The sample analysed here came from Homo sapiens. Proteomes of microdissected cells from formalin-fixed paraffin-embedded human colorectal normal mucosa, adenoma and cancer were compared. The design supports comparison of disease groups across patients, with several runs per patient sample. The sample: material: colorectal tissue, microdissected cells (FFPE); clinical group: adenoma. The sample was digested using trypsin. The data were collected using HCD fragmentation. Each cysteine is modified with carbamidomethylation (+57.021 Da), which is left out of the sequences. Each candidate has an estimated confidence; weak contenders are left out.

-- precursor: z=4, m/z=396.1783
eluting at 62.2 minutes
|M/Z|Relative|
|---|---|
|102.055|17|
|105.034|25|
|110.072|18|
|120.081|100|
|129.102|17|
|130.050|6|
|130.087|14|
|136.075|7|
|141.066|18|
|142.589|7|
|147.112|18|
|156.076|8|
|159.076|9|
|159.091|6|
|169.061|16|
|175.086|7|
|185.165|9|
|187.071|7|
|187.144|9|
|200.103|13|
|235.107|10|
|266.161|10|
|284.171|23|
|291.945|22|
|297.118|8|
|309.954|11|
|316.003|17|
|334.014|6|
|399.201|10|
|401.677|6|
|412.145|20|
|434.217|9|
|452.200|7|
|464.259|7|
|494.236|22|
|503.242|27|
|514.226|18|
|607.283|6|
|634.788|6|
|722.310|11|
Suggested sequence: QGEDFSRTFN[+0.9840]DHK (prob. 90%)
Modified residues: deamidation on N10 | Elemental formula: C67H96N20O25 | Explained intensity: 68% | Protein match: Golgi integral membrane protein 4 (GOLIM4, O00461) | Species: Homo sapiens | Order taken from the database: Q1-F5, S6-F9
Fragment ions:
imm E 102.055
imm H 110.072
imm F 120.081
y1-H2O 129.102
y1-NH3 130.087
y2^2 142.589
y1 147.112
int(GE-CO) 159.076
b2-NH3 169.061
int(GE) 187.071
y3^2 200.103
int(FS) 235.107
y2-H2O 266.161
y2 284.171
b3-H2O 297.118
y3 399.201
b7-H2O^2 401.677
b4-H2O 412.145
b8-H2O^2 452.200
y8-H2O^2 494.236
y8^2 503.242
y4 514.226